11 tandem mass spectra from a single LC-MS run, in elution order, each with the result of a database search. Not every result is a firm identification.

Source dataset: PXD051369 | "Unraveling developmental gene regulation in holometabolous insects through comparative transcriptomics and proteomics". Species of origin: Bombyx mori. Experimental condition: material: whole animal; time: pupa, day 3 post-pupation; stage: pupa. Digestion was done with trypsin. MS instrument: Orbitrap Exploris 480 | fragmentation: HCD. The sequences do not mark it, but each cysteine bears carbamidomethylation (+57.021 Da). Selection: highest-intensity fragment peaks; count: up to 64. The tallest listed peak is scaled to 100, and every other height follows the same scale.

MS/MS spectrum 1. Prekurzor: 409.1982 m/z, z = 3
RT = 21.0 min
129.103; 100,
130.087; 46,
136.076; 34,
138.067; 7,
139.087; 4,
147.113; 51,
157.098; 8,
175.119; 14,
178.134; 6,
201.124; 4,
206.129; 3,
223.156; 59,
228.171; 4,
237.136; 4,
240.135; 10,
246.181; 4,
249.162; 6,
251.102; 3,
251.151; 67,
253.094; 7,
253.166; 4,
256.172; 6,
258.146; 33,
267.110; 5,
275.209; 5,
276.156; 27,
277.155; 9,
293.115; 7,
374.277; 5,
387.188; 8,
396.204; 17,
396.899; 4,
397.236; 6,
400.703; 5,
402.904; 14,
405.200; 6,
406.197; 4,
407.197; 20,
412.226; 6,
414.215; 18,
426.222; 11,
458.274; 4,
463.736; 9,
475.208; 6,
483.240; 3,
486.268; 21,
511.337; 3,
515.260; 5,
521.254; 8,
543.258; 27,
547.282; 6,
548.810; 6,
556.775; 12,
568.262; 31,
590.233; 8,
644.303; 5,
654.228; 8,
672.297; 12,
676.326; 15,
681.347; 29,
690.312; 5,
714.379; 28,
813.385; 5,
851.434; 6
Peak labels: y1+ +R = 175.119, y4+ +EKD = 547.282, y5+ +E = 676.326, y6+ +H = 813.385, y6++ = 407.197, y7++ +L = 463.736, y8++ +D = 521.254, y9++ +A = 556.775, a2+ = 157.098
Candidates, best first: {"(ac)-AADLHEEKDR": 0.35}

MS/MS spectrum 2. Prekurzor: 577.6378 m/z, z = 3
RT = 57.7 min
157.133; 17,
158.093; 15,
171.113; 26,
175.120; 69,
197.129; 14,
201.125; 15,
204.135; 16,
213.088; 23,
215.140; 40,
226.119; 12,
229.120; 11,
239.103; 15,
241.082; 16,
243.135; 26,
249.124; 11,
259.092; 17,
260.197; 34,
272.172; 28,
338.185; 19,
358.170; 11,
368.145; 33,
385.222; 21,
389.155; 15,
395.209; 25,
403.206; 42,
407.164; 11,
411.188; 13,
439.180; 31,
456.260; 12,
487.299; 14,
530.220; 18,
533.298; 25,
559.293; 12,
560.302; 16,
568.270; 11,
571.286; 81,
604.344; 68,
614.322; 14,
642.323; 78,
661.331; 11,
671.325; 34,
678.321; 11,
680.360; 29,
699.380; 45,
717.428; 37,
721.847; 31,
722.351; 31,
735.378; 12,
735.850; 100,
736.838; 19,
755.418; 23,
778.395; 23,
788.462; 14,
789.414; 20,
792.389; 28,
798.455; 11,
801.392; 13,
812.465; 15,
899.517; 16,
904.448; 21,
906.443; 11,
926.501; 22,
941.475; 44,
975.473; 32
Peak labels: y1+ +R = 175.120, y5+ = 487.299, y7+ +PD = 699.380, y8+ +L = 812.465, y9+ +N = 926.501, y14++ = 680.360, b2+ +LE = 243.135, b16++ = 778.395, y1-NH3+ = 158.093, y11-NH3++ = 559.293, y15-H2O++ = 735.378, a2+ = 215.140
Candidates, best first: {"LEQPGAAHNLPDVAAAR with an M+1 precursor": 0.85}
Share of listed intensity explained: 20%
Cleavages seen: 7 of 16

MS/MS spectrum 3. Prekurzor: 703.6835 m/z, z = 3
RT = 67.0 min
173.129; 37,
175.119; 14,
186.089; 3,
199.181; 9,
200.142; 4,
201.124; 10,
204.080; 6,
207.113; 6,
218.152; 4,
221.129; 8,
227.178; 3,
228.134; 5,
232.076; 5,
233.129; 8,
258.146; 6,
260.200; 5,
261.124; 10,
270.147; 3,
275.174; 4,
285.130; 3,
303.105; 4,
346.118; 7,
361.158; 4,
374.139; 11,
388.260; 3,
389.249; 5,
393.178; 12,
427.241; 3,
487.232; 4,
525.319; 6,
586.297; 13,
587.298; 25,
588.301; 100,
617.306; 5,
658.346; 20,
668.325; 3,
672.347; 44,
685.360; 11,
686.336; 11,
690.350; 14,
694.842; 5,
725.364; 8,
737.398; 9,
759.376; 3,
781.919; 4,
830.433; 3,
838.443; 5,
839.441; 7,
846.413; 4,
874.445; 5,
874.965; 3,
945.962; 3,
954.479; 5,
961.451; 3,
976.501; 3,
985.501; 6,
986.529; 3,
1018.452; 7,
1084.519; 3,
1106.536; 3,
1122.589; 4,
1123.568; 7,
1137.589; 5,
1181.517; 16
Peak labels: y2+ +QK = 275.174, y3+ +L = 388.260, y4+ +H = 525.319, y6+ +PD = 737.398, y7+ +T = 838.443, y8+ +F = 985.501, y9+ +H = 1122.589, y13++ = 725.364, y14++ +L = 781.919, y16++ +AN = 874.445, y17++ +C = 954.479, b2+ +SL = 201.124, b3+ +C = 361.158, b13++ = 686.336, y2-NH3+ = 258.146, y10-NH3++ = 617.306, y15-NH3++ = 830.433, y17-NH3++ = 945.962, b11-NH3+ = 1106.536, a2+ = 173.129, y7+ isotope = 839.441
Candidates, best first: {"SLCANLGAAQHFTPDHLQK with an M+1 precursor": 0.99}
Share of listed intensity explained: 25%
Cleavages seen: 11 of 18
Protein match: Adenosine kinase (692855, Q2F635)

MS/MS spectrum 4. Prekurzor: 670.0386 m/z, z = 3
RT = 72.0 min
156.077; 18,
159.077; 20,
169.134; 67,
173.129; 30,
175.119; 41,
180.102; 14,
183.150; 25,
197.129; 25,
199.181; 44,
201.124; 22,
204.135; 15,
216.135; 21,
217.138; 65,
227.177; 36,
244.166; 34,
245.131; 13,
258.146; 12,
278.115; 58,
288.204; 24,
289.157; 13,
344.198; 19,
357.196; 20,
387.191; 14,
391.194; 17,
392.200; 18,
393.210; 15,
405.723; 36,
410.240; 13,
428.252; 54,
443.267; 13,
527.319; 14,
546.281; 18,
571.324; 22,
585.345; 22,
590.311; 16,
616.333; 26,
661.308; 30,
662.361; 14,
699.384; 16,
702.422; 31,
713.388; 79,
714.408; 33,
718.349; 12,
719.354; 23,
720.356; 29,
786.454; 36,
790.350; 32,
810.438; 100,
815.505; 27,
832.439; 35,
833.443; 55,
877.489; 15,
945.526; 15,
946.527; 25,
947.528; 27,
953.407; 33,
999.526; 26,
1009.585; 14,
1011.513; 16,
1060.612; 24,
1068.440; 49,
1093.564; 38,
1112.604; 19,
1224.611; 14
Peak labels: y2+ +GK = 204.135, y6+ = 616.333, y7+ +P = 713.388, y7++ = 357.196, y8+ +P = 810.438, y8++ = 405.723, y10+ +SN = 1011.513, b2+ +SK = 216.135, b7+ = 786.454
Candidates, best first: {"SKPVFVQPLSNPPPVSEGK with an M+1 precursor": 0.90}
Share of listed intensity explained: 19%
Cleavages seen: 7 of 18
Protein match: KETTIN (Bmkettin, Q8T103)

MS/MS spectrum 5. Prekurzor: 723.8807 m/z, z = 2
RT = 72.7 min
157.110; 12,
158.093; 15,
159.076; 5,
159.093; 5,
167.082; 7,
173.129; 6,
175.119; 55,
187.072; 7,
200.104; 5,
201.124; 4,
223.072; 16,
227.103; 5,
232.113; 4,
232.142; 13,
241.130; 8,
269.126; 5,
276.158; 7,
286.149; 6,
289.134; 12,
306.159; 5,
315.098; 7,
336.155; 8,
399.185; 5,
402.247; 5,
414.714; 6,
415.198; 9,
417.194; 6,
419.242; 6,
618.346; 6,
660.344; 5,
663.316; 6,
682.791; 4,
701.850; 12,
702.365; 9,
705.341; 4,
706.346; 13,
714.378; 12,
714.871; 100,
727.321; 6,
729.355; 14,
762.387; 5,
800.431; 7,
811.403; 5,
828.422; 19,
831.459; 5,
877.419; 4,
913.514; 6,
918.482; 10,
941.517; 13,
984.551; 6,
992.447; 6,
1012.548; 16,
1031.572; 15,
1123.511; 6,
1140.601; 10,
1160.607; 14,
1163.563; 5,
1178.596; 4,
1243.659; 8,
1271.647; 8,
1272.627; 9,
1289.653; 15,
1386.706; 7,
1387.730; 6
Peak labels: y1+ +R = 175.119, y2+ +M = 306.159, y5+ +LAQ = 618.346, y7+ +NV = 831.459, y8+ +S = 918.482, y9+ +L = 1031.572, y10+ +E = 1160.607, y11+ +E = 1289.653, b2+ +RE = 286.149, b3+ +E = 415.198, b6+ +LSN = 729.355, b7+ +V = 828.422, b7++ = 414.714, b8+ +L = 941.517, b9+ +A = 1012.548, b10+ +Q = 1140.601, b11+ +M = 1271.647, y1-H2O+ = 157.110, y1-NH3+ = 158.093, y2-NH3+ = 289.134, y3-NH3+ = 417.194, y11-NH3+ = 1272.627, b2-NH3+ = 269.126, b7-NH3+ = 811.403, a7+ = 800.431, a8+ = 913.514, a9+ = 984.551, prec-H2O++ = 714.378, prec-NH3++ = 714.871, int(LS-CO) = 173.129, int(AQ) = 200.104, int(LS) = 201.124
Candidates, best first: {"REELSNVLAQMR with an M+1 precursor": 0.99}
Share of listed intensity explained: 67%
Cleavages seen: 11 of 11
Protein match: Large ribosomal subunit protein eL36 (RpL36, Q5UAQ2)

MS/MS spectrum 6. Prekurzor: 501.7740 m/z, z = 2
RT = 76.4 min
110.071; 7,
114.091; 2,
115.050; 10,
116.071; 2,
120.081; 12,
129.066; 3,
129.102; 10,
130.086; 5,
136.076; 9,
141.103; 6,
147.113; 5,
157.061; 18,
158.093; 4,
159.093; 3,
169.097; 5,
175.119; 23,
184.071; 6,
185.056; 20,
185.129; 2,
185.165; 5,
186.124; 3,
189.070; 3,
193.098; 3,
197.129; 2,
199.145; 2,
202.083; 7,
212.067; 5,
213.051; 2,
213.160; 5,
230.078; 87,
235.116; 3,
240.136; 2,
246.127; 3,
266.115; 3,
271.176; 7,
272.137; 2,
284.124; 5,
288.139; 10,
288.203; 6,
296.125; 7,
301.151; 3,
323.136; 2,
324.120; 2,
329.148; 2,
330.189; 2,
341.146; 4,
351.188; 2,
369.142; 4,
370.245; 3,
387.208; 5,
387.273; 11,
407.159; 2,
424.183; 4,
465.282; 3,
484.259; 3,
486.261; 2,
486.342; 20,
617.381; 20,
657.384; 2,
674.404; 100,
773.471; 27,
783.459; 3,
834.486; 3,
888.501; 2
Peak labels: y1+ +R = 175.119, y2+ +I = 288.203, y3+ +V = 387.273, y4+ +V = 486.342, y5+ +M = 617.381, y6+ +G = 674.404, y7+ +V = 773.471, y8+ +N(deam) = 888.501, b2+ +NN(deam) = 230.078, b3+ +V = 329.148, y1-NH3+ = 158.093, y2-NH3+ = 271.176, y3-NH3+ = 370.245, y6-NH3+ = 657.384, b2-H2O+ = 212.067, b2-NH3+ = 213.051, b4-NH3+ = 369.142, a2+ = 202.083, a3+ = 301.151, int(VI-CO) = 185.165, int(GM) = 189.070, int(VV) = 199.145, int(VI) = 213.160, int(VGM) = 288.139, int(VGMV) = 387.208
Candidates, best first: {"NN(deam)VGMVVIR": 0.95}
Error: +0.6 ppm
Share of listed intensity explained: 66%
Cleavages seen: 8 of 8

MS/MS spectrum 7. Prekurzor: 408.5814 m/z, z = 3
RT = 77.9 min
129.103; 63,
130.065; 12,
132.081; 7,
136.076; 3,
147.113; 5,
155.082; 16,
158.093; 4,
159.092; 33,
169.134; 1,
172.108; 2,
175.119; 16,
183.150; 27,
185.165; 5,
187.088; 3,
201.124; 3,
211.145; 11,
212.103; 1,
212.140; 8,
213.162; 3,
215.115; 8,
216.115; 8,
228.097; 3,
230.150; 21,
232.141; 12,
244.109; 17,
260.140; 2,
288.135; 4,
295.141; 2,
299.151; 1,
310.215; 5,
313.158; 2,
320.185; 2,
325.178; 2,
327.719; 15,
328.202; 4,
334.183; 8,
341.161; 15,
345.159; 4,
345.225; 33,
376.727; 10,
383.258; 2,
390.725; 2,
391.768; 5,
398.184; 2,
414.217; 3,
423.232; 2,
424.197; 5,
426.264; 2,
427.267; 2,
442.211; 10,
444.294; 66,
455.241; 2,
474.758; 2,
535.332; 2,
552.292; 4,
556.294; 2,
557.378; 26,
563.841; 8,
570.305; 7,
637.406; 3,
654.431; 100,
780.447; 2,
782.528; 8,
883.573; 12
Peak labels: y1+ +R = 175.119, y2+ +G = 232.141, y3+ +I = 345.225, y4+ +V = 444.294, y5+ +I = 557.378, y6+ +P = 654.431, y6++ = 327.719, y7+ +K = 782.528, y7++ = 391.768, y8+ +T = 883.573, y9++ +W = 535.332, y10++ +G = 563.841, b2+ +PG = 155.082, b3+ +W = 341.161, b4+ +T = 442.211, b5+ +K = 570.305, b6++ +P = 334.183, b7+ +I = 780.447, b7++ = 390.725, y1-NH3+ = 158.093, y2-NH3+ = 215.115, y3-NH3+ = 328.202, y4-NH3+ = 427.267, y6-NH3+ = 637.406, y7-NH3++ = 383.258, b4-H2O+ = 424.197, b5-H2O+ = 552.292, b6-H2O++ = 325.178, a4+ = 414.217, int(PI-CO) = 183.150, int(IV-CO) = 185.165, int(PI) = 211.145, int(TK-H2O) = 212.140, int(IV) = 213.162, int(GW-CO) = 216.115, int(TK) = 230.150, int(GW) = 244.109, int(WT-CO) = 260.140, int(WT) = 288.135, int(PIV) = 310.215, int(GWT) = 345.159, Imm-W = 159.092
Candidates, best first: {"PGWTKPIVIGR": 0.99}
Error: +3.1 ppm
Share of listed intensity explained: 80%
Cleavages seen: 10 of 10
Protein match: Isocitrate dehydrogenase [NADP] (100101164, Q1HQ47)

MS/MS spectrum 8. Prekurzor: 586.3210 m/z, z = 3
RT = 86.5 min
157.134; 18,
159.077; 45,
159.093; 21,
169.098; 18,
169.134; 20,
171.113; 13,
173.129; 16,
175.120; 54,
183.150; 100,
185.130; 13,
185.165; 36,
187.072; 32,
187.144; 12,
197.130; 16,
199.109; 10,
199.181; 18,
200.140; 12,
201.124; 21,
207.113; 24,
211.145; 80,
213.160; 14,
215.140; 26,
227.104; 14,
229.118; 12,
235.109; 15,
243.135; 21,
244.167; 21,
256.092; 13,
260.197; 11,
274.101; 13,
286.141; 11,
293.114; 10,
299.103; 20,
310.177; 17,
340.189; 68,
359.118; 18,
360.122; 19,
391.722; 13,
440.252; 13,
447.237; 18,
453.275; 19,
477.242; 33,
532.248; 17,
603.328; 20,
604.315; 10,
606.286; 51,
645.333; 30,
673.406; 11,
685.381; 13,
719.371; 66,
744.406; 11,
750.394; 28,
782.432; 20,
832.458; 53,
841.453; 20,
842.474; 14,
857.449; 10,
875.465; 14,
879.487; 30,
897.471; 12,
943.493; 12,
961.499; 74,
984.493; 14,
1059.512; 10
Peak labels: y1+ +R = 175.120, y5+ = 685.381, y6+ +P = 782.432, y6++ = 391.722, y7+ +P = 879.487, y7++ = 440.252, b2+ +IE = 243.135, b4+ +AY = 477.242, a2+ = 215.140
Candidates, best first: {"IEAYISSLPPPYHLR with an M+1 precursor": 0.75}

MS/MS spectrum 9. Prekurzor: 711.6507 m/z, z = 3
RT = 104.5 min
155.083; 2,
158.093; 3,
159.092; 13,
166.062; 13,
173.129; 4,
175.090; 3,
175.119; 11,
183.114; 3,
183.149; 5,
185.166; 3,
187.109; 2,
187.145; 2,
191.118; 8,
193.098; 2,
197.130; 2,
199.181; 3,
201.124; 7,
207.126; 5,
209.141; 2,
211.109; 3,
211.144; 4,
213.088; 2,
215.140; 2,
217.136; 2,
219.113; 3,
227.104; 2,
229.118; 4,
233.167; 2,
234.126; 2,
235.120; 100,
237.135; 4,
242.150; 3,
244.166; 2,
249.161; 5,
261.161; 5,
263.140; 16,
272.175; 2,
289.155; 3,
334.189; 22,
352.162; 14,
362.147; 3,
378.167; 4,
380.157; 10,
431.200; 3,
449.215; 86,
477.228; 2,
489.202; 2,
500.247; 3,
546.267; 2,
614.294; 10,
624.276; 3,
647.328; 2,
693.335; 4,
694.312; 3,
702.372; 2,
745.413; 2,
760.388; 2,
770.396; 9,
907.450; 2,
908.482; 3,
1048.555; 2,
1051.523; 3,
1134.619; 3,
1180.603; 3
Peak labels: y4+ = 500.247, y6+ +FI = 760.388, y8+ +YQ = 1051.523, a2+ = 175.090, Imm-W = 159.092
Candidates, best first: {"MACCAPGFWYQFIHDTK with an M+1 precursor": 0.40, "VLENACGTDNGGCSHLCLR": 0.10}
Different peptides fit this precursor.

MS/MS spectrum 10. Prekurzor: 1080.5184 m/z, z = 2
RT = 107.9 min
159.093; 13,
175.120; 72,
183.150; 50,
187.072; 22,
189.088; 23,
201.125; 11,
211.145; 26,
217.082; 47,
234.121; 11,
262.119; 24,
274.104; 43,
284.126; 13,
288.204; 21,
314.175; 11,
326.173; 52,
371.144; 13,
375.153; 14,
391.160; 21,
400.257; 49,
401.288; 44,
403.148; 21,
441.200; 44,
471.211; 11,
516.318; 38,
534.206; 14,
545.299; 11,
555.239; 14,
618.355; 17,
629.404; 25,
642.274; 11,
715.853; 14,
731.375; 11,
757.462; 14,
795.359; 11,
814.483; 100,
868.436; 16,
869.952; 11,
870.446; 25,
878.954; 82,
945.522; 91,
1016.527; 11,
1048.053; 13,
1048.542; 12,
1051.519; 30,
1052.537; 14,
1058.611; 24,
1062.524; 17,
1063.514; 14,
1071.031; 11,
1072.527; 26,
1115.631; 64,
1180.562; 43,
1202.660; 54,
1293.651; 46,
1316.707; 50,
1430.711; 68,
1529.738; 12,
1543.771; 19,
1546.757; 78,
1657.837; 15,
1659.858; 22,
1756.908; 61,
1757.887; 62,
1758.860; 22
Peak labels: y1+ +R = 175.120, y2+ +L = 288.204, y3+ +L = 401.288, y4+ +D = 516.318, y5+ +I = 629.404, y6+ +Q = 757.462, y7+ +G = 814.483, y8+ +M = 945.522, y9+ +L = 1058.611, y10+ +G = 1115.631, y11+ +S = 1202.660, y12+ +N = 1316.707, y14+ +DD = 1546.757, y15+ +L = 1659.858, y16+ +P = 1756.908, y16++ = 878.954, b2+ +SE = 217.082, b3+ +G = 274.104, b4+ +E = 403.148, y14-NH3+ = 1529.738, y16-H2O++ = 869.952, y16-NH3++ = 870.446, a2+ = 189.088, a4+ = 375.153, prec-H2O++ = 1071.031, int(PL-CO) = 183.150, int(EG) = 187.072, int(PL) = 211.145, int(GEP) = 284.126, int(PLD) = 326.173, int(PLDD) = 441.200, int(PLDDNS) = 642.274
Candidates, best first: {"SEGEPLDDNSGLMGQIDLLR with an M+1 precursor": 0.99}
Share of listed intensity explained: 65%
Cleavages seen: 17 of 19
Protein match: Neurochondrin-like protein (A0A8R1WEC6)

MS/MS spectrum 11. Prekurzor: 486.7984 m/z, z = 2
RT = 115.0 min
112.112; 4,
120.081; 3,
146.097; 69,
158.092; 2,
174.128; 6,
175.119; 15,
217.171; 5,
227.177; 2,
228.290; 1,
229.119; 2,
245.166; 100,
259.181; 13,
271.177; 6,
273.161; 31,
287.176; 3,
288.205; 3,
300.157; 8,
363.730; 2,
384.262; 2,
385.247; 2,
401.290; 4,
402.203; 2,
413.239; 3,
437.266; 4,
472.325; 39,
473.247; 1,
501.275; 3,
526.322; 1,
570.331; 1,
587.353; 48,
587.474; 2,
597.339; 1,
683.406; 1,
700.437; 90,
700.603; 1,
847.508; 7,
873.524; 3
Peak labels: y1+ +R = 175.119, y2+ +L = 288.205, y3+ +L = 401.290, y4+ +A = 472.325, y5+ +D = 587.353, y6+ +L = 700.437, y7+ +F = 847.508, b2+ +(+26)-VF = 273.161, b4+ +LD = 501.275, y1-NH3+ = 158.092, y2-NH3+ = 271.177, y3-NH3+ = 384.262, y5-NH3+ = 570.331, y6-NH3+ = 683.406, a2+ = 245.166, int(LL) = 227.177, int(LD) = 229.119, int(LDA) = 300.157, int(LDAL) = 413.239, Imm-F = 120.081
Candidates, best first: {"(+26)-VFLDALLR": 0.85}
Error: +1.9 ppm
Share of listed intensity explained: 75%
Cleavages seen: 7 of 7